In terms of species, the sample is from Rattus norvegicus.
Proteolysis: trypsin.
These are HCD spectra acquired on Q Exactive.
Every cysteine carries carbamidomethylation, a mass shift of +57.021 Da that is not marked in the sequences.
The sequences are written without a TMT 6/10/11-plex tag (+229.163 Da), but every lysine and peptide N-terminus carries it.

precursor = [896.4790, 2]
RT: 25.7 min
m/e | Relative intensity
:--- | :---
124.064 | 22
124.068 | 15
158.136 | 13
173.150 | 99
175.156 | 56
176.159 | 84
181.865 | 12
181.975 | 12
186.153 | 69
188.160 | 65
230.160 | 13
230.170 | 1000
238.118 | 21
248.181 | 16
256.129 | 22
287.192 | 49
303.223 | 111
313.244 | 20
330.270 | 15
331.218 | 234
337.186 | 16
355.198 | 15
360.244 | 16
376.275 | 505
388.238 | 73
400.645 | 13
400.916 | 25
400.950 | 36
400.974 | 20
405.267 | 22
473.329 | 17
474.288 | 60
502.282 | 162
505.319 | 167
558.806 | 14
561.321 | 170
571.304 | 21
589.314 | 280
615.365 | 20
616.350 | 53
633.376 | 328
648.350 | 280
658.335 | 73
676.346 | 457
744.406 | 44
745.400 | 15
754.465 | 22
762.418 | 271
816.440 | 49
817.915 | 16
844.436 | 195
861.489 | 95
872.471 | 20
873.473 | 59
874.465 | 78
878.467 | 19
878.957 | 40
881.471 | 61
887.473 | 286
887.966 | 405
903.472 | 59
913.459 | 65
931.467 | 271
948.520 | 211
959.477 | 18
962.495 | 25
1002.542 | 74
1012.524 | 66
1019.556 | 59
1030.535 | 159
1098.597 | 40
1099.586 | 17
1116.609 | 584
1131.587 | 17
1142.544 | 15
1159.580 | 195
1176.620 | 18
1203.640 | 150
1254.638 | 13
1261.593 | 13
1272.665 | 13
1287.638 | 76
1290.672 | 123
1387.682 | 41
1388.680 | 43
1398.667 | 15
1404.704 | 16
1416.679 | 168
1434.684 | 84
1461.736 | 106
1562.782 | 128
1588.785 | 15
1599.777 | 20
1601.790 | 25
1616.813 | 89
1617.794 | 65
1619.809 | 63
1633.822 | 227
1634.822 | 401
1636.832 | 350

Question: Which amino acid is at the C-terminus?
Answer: K, lysine.

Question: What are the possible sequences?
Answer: TGNSSPASVEQEK (prob. 0.99)

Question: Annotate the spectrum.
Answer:
230.170 → intact tag
1116.609 → y(8)
376.275 → y(1)
676.346 → b(5)
887.966 → p-NH3++
633.376 → y(3)
887.473 → p-H2O++
589.314 → b(4)
648.350 → a(5)
762.418 → y(4)
931.467 → b(8)
331.218 → b(1)
948.520 → y(6)
1159.580 → b(10)
844.436 → b(7)
561.321 → a(4)
1416.679 → b(12)
505.319 → y(2)
502.282 → b(3)
1030.535 → b(9)
1203.640 → y(9)
1290.672 → y(10)
303.223 → a(1)
1461.736 → y(12)
861.489 → y(5)
1287.638 → b(11)
1002.542 → a(9)
388.238 → b(2)
658.335 → b(5)-H2O
1012.524 → b(9)-H2O
913.459 → b(8)-H2O
474.288 → a(3)
903.472 → a(8)
1019.556 → y(7)
616.350 → y(3)-NH3
816.440 → a(7)
744.406 → y(4)-H2O
1388.680 → a(12)
1387.682 → y(11)-NH3
1098.597 → y(8)-H2O
256.129 → int. SPA
238.118 → int. SPA-H2O
571.304 → b(4)-H2O
615.365 → y(3)-H2O
1099.586 → y(8)-NH3
1131.587 → a(10)
1404.704 → y(11)
360.244 → a(2)
1142.544 → b(10)-NH3
1398.667 → b(12)-H2O
745.400 → y(4)-NH3
355.198 → int. PASV
558.806 → y(8)++
1272.665 → y(10)-H2O

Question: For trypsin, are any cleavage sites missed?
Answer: None were missed.

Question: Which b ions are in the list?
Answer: b1, b2, b3, b4, b5, b7, b8, b9, b10, b11 and b12.

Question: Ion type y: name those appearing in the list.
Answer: y1, y2, y3, y4, y5, y6, y7, y8, y9, y10, y11 and y12.